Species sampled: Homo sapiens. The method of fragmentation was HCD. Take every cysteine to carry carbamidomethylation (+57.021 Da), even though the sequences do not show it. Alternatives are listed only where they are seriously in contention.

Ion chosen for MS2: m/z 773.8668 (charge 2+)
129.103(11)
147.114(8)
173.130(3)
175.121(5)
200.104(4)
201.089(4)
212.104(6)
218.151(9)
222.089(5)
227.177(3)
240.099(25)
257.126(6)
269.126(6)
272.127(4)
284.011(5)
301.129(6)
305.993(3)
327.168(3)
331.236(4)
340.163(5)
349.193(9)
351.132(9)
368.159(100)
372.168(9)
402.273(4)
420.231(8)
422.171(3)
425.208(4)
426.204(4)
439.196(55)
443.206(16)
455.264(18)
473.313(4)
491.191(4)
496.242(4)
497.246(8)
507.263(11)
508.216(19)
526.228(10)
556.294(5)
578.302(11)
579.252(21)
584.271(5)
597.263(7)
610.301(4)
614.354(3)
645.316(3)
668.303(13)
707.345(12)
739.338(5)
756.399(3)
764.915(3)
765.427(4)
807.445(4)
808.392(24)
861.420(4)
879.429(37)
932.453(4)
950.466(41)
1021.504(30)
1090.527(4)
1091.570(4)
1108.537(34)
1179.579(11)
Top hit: [Gln->pyro-Glu]-QQQASAAATEASAMAK
How sure: 0.99
Other contenders: n/a
Monoisotopic mass: 1545.7093 Da | Precursor error: +6.3 ppm | Cleavages seen: 14 of 15 | Protein: F-box-like/WD repeat-containing protein TBL1Y (TBL1Y, Q9BQ87) | Order taken from the database: Q1-Q2
Explained peaks: b3 at 368.159, b4 at 439.196, y10 at 950.466, y9 at 879.429, y12 at 1108.537, y11 at 1021.504, b2 at 240.099, y8 at 808.392, b6-H2O at 579.252, b5-H2O at 508.216, b7 at 668.303, y7 at 707.345, y13 at 1179.579, y6 at 578.302, y1-H2O at 129.103, y5 at 507.263, b5 at 526.228, y2 at 218.151, y3 at 349.193, b3-NH3 at 351.132, y1 at 147.114, y4 at 420.231, b6 at 597.263, internal QQ at 257.126, a2 at 212.104, b2-H2O at 222.089, a3 at 340.163, b8 at 739.338, y12-H2O at 1090.527, internal QA at 200.104, internal EA at 201.089, y10-H2O at 932.453, y9-H2O at 861.420, b4-NH3 at 422.171, y14-H2O 2+ at 645.316